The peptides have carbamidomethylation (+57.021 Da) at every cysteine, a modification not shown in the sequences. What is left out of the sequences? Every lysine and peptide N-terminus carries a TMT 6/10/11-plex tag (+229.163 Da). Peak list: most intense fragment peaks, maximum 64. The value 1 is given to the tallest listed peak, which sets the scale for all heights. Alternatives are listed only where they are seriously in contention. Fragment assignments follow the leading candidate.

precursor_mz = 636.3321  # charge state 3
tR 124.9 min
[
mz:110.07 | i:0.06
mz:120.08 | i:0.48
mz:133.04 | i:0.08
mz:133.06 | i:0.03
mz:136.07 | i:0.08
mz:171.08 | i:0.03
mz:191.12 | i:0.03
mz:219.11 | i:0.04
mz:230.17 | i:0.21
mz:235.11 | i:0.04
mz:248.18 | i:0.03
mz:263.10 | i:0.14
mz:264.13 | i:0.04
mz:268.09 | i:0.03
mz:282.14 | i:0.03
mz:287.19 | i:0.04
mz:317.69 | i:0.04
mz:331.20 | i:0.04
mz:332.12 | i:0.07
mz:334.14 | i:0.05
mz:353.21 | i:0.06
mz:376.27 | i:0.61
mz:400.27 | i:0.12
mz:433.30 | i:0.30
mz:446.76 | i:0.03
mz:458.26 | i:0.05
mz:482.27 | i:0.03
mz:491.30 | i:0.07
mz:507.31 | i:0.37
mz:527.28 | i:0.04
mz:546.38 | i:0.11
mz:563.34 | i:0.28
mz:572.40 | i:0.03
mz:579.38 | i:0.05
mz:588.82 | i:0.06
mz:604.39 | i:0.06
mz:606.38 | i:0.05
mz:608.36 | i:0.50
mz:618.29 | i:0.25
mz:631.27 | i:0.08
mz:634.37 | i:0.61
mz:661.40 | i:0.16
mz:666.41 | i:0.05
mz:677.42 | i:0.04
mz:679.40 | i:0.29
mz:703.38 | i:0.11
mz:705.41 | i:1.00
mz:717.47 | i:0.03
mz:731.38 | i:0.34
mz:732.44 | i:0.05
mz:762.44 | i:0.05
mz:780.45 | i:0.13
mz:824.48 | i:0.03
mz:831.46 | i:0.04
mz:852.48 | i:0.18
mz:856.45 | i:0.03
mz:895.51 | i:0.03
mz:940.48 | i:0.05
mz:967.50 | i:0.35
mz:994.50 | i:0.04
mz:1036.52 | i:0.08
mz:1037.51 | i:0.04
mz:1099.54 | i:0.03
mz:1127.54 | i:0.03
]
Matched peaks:
mz,ion
376.27,y1
507.31,y2
608.36,y3
679.40,y4
780.45,y5
940.48,y6
287.19,b1
400.27,b2
563.34,b3
634.37,b4
705.41,b5
852.48,b6
967.50,b7
1127.54,b8
331.20,y4-H2O++
762.44,y5-H2O
606.38,a4
677.42,a5
824.48,a6
1099.54,a8
191.12,internal AF-CO
219.11,internal AF
235.11,internal YA
263.10,internal FD
334.14,internal AFD
120.08,immonium F
133.04,immonium C(cam)
136.07,immonium Y
230.17,cleaved tag
First choice: GLYAAFDCTATMK (very strong)
Elemental formula: C79[13C]8H137N17[15N]2O24S2
Precursor mass error: +0.5 ppm
Explained intensity: 70%
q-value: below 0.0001
Taxon: Felis catus
Measured neutral mass: 1905.974 Da

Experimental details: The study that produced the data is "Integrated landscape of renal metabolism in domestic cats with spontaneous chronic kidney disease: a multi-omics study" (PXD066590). Biological source: Felis catus. Sample conditions: material: kidney cortex. The peptides result from digestion with trypsin. Analysis was carried out on Orbitrap Fusion Lumos.